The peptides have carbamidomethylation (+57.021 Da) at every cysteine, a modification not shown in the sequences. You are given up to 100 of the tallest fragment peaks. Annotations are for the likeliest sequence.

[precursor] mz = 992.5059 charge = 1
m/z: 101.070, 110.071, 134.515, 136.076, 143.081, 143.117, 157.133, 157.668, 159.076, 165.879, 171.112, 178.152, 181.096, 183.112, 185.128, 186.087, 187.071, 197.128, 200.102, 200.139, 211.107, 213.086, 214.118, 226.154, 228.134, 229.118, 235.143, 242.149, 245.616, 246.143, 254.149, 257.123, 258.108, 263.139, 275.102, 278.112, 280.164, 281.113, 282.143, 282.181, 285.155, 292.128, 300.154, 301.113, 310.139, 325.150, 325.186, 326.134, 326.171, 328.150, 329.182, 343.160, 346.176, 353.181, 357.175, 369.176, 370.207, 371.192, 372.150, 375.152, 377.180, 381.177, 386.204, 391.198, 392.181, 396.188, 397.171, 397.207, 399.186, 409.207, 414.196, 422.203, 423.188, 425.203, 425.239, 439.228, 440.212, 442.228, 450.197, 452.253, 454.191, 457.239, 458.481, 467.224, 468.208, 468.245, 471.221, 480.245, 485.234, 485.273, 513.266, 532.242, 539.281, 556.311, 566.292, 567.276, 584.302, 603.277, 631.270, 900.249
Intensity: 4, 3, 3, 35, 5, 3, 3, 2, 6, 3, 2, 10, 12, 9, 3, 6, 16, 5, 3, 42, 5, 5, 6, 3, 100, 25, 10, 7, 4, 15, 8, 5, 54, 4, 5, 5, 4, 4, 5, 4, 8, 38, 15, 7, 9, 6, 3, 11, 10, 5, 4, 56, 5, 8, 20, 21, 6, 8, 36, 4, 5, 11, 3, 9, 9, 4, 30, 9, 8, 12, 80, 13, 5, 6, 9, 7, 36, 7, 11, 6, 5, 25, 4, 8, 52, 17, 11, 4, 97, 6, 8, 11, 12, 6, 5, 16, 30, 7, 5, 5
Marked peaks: 246.143 [y2], 409.207 [y3], 228.134 [b2], 343.160 [b3], 414.196 [b4], 485.234 [b5], 584.302 [b6], 391.198 [y3-H2O], 396.188 [b4-H2O], 397.171 [b4-NH3], 467.224 [b5-H2O], 468.208 [b5-NH3], 566.292 [b6-H2O], 567.276 [b6-NH3], 200.139 [a2], 386.204 [a4], 457.239 [a5], 556.311 [a6], 143.081 [int(AA)], 143.117 [int(AV-CO)], 159.076 [int(DA-CO)], 171.112 [int(AV)], 187.071 [int(DA)], 229.118 [int(LD)], 235.143 [int(VY-CO)], 242.149 [int(AAV)], 258.108 [int(DAA)], 263.139 [int(VY)], 292.128 [int(YQ)], 300.154 [int(LDA)], 357.175 [int(DAAV)], 371.192 [int(LDAA)], 101.070 [Q immonium], 136.076 [Y immonium]
First choice: NLDAAVYQV [99%]
Molecular formula: C44H69N11O15 | Calculated monoisotopic mass: 991.4975 Da | Mass error: +1.2 ppm | Bond coverage: 6 of 8 | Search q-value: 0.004

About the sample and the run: Conditions of this sample: organism: Homo sapiens infected with Mycobacterium bovis BCG; strain: THP-1; material: macrophage-like cells (PMA-differentiated); treatment: infection with BCG-GFP; extract: HLA class I-bound peptides (W6/32 immunoprecipitation); fraction: pooled odd HPLC fractions. The workflow contained no protease digestion step. The experiment used Orbitrap Fusion Lumos as its mass spectrometer.